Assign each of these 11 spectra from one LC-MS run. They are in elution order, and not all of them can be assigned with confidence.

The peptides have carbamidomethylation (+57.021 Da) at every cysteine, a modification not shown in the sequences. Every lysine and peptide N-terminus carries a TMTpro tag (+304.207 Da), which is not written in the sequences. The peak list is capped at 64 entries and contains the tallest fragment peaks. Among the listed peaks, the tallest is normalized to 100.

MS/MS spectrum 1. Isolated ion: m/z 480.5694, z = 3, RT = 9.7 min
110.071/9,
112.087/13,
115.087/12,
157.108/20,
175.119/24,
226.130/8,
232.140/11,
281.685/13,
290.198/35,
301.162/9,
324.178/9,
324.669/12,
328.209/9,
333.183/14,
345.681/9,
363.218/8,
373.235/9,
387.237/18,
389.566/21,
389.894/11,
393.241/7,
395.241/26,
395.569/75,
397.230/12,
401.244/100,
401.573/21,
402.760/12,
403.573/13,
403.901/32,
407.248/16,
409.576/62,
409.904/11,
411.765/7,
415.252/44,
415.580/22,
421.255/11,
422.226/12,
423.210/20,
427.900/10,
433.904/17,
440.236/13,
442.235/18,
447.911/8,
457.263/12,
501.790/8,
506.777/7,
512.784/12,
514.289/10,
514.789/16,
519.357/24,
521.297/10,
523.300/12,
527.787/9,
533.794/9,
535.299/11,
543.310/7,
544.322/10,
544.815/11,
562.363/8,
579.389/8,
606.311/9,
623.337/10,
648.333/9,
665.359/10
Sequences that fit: no reliable match

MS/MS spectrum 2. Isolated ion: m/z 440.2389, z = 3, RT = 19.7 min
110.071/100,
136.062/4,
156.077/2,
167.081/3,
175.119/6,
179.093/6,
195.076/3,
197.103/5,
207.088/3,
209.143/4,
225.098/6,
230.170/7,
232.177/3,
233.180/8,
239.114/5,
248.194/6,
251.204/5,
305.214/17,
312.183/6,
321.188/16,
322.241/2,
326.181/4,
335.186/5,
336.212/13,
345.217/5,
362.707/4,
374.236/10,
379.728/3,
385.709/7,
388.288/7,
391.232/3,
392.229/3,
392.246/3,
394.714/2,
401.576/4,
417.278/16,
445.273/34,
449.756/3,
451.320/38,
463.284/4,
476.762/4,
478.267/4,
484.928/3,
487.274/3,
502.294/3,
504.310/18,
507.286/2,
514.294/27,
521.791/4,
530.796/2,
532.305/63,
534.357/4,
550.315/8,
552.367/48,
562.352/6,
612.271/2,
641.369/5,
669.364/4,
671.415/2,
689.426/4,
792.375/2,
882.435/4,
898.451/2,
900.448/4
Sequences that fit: no confident match

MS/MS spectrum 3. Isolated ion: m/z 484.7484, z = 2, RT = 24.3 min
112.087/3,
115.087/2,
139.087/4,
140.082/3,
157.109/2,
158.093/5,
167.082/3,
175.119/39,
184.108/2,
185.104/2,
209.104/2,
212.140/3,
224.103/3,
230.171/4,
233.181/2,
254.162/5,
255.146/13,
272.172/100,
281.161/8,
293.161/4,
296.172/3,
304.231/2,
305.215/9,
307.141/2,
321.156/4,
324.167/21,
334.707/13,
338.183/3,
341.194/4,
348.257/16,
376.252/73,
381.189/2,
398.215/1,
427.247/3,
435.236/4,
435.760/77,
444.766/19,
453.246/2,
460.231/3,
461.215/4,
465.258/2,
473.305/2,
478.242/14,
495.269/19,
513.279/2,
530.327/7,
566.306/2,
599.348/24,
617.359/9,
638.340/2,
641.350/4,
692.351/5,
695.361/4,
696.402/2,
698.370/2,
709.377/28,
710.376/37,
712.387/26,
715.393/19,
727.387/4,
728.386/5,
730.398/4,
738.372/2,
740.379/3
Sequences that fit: no reliable match

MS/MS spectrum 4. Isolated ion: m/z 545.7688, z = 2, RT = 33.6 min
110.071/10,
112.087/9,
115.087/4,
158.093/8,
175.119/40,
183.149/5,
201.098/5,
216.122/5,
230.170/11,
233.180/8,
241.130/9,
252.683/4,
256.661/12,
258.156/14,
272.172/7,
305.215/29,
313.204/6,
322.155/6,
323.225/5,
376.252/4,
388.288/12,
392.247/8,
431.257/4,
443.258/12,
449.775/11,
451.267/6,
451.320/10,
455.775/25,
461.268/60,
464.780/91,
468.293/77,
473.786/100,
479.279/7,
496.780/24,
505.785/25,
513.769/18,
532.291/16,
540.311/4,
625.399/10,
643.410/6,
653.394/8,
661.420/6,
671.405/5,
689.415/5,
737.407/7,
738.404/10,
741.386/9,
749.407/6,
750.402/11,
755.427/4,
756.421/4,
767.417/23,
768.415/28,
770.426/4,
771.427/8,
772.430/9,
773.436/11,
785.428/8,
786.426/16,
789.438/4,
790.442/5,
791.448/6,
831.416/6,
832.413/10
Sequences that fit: unknown

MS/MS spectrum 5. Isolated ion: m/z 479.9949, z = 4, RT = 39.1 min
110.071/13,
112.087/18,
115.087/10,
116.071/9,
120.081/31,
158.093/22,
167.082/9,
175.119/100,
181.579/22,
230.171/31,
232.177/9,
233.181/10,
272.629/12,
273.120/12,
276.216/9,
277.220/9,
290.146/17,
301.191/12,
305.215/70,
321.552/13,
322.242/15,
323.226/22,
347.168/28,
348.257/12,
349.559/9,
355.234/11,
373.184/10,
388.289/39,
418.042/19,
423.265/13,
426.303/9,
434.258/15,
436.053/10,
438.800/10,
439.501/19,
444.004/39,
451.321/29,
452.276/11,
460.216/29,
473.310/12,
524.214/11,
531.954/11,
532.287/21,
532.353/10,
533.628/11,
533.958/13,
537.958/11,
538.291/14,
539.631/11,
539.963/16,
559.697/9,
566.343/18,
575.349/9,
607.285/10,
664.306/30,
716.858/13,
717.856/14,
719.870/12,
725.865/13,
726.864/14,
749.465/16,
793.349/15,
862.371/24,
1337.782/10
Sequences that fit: unassigned

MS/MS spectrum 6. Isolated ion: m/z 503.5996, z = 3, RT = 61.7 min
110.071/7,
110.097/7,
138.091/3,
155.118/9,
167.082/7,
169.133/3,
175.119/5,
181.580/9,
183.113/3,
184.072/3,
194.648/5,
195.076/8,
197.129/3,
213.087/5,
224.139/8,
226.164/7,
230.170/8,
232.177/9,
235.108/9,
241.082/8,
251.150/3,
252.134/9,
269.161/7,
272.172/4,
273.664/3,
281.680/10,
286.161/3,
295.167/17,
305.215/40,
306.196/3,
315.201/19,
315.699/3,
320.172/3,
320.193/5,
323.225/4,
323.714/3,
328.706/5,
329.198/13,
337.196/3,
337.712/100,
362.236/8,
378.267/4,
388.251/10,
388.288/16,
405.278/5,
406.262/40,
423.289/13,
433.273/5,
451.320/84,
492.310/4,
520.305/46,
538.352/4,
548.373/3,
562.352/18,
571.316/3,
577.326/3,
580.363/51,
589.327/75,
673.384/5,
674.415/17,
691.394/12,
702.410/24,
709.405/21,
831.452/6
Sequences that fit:
1. TNS[+79.9663]LEEK, 90%
Backbone bonds with an ion: 5 of 6
What each peak is: 226.164: y_1 2+, 281.680: y_2-H2O 2+, 305.215: tag ion, 378.267: a_1, 406.262: b_1, 451.320: y_1, 492.310: a_2, 520.305: b_2, 562.352: y_2-H2O, 580.363: y_2, 589.327: b_3-H3PO4, 691.394: y_3-H2O, 702.410: b_4-H3PO4, 709.405: y_3, 831.452: b_5-H3PO4

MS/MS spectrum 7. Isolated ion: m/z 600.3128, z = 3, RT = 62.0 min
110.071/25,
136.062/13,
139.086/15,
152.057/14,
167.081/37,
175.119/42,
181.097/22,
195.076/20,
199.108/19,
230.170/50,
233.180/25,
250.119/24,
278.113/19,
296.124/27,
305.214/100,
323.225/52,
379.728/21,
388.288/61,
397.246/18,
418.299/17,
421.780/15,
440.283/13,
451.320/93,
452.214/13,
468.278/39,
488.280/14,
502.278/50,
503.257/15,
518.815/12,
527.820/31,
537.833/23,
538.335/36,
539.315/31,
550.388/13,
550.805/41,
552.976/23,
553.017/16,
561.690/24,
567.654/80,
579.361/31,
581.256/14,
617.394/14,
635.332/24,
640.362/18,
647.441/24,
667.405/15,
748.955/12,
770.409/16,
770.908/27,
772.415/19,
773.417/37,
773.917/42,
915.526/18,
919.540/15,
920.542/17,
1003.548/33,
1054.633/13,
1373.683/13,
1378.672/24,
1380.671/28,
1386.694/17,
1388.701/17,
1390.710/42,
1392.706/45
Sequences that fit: unknown

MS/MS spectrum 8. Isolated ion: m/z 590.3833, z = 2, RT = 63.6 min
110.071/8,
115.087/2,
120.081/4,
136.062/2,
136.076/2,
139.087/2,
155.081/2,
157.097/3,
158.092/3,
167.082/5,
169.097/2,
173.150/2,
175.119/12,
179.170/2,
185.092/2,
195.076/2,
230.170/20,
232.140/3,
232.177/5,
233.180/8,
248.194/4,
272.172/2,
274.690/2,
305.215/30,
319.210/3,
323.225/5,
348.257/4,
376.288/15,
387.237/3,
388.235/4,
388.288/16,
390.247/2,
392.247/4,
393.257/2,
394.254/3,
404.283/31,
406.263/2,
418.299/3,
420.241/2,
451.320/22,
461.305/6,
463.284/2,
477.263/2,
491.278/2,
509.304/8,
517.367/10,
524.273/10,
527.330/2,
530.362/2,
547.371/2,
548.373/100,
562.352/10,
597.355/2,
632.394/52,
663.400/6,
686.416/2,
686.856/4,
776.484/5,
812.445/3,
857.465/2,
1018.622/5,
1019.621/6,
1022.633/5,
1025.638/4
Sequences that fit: unassigned

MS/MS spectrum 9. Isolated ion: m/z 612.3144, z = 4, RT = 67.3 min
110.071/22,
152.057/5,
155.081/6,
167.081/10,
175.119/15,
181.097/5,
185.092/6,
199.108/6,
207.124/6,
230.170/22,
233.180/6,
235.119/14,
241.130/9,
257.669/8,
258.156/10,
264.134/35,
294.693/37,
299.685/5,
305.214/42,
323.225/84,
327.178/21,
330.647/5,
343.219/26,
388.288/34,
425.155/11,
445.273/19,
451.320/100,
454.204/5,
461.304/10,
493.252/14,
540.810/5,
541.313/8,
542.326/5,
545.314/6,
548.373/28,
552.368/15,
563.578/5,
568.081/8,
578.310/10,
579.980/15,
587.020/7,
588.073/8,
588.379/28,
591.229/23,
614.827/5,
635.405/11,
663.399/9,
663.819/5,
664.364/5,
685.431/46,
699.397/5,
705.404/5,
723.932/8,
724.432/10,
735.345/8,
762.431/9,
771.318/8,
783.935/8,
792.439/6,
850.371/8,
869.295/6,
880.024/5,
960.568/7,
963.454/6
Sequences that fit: no confident match

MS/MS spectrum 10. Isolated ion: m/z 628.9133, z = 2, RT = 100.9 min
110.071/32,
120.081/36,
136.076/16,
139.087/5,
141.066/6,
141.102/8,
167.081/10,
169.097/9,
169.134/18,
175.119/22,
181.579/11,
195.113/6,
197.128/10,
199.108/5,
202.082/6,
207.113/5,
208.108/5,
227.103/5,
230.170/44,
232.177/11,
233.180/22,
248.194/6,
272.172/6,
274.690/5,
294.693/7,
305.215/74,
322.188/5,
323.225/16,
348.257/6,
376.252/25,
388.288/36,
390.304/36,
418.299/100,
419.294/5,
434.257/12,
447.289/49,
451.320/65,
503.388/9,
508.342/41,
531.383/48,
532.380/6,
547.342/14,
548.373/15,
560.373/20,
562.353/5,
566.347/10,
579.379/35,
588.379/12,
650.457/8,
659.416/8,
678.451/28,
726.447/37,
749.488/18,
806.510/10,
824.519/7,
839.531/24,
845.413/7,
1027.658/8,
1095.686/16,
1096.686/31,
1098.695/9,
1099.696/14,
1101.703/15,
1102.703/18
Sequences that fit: none found

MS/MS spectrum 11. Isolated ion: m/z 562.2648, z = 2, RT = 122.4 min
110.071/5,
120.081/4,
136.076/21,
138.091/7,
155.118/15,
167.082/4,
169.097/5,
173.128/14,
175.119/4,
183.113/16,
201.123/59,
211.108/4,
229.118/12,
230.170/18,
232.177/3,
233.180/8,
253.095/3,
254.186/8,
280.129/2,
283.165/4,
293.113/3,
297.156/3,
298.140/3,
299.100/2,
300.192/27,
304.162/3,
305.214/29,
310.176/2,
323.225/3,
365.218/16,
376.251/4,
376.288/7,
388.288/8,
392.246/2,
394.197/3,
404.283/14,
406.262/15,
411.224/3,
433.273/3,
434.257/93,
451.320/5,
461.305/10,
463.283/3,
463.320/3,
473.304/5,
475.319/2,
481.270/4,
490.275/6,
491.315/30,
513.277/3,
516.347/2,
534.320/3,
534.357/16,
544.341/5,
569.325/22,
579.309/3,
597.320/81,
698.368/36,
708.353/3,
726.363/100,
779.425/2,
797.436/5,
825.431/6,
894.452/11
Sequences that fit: unassigned

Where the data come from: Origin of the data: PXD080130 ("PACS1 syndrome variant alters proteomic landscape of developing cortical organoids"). organism=Homo sapiens. The protease here was trypsin. Acquisition: HCD on Orbitrap Fusion Lumos.